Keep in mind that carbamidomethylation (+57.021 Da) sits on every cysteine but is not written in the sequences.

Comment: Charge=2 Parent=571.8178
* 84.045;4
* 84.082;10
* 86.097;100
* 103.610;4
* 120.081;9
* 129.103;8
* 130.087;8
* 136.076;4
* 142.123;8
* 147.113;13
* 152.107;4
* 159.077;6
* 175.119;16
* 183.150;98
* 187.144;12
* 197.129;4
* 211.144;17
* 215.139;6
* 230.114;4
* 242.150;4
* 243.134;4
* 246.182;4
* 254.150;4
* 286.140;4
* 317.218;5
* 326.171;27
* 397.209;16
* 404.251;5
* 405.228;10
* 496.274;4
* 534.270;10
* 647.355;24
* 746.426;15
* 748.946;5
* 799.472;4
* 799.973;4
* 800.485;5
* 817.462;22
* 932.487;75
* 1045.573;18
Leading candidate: PIDAVIEMVR [99%]
Modified residues: none | Calculated mass: 1141.6165 Da | Error: +3.9 ppm | Explained intensity: 78% | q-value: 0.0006 | Observed mass: 1141.621 Da
Peak annotations:
* 84.045;4 imm(E-H2O)
* 84.082;10 ?
* 86.097;100 imm(L/I)
* 103.610;4 ?
* 120.081;9 ?
* 129.103;8 ?
* 130.087;8 ?
* 136.076;4 ?
* 142.123;8 ?
* 147.113;13 ?
* 152.107;4 ?
* 159.077;6 ?
* 175.119;16 y1
* 183.150;98 a2
* 187.144;12 ?
* 197.129;4 ?
* 211.144;17 b2
* 215.139;6 int(IE-CO)
* 230.114;4 ?
* 242.150;4 ?
* 243.134;4 int(IE)
* 246.182;4 ?
* 254.150;4 ?
* 286.140;4 int(DAV)
* 317.218;5 ?
* 326.171;27 b3
* 397.209;16 b4
* 404.251;5 ?
* 405.228;10 y3
* 496.274;4 b5
* 534.270;10 y4
* 647.355;24 y5
* 746.426;15 y6
* 748.946;5 ?
* 799.472;4 ?
* 799.973;4 ?
* 800.485;5 ?
* 817.462;22 y7
* 932.487;75 y8
* 1045.573;18 y9

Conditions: For digestion, trypsin was used. MS/MS fragmentation: HCD.